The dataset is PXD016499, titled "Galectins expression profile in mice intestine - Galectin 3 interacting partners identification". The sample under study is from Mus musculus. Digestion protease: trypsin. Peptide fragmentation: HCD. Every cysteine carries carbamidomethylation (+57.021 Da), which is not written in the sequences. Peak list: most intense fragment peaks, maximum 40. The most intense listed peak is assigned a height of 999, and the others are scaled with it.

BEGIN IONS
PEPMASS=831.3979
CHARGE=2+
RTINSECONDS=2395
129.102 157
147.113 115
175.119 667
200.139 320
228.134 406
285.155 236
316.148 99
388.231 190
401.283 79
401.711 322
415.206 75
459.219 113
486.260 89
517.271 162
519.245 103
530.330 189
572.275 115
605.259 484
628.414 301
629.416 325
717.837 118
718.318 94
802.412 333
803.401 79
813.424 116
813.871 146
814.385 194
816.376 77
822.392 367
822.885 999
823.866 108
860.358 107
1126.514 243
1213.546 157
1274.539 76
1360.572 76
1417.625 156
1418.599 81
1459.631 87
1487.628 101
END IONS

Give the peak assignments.
175.119: y1
200.139: a2
228.134: b2
285.155: b3
388.231: y3
459.219: y7(2+)
517.271: y4
572.275: y9(2+)
717.837: y12(2+)
802.412: y6
822.392: precursor-H2O(2+)
822.885: precursor-NH3(2+)
1126.514: y9-NH3
1213.546: y10-NH3
1274.539: b11
1417.625: y12-NH3

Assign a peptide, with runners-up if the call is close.
NLGFSPEDREENVR
Certainty: 99%

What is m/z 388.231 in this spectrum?
The peak at m/z 388.231 is assigned to y3, which represents the last 3 residues (NVR), charge 1+.

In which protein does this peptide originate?
Bifunctional 3'-phosphoadenosine 5'-phosphosulfate synthase 1 (Papss1, Q60967), residues 98 to 111.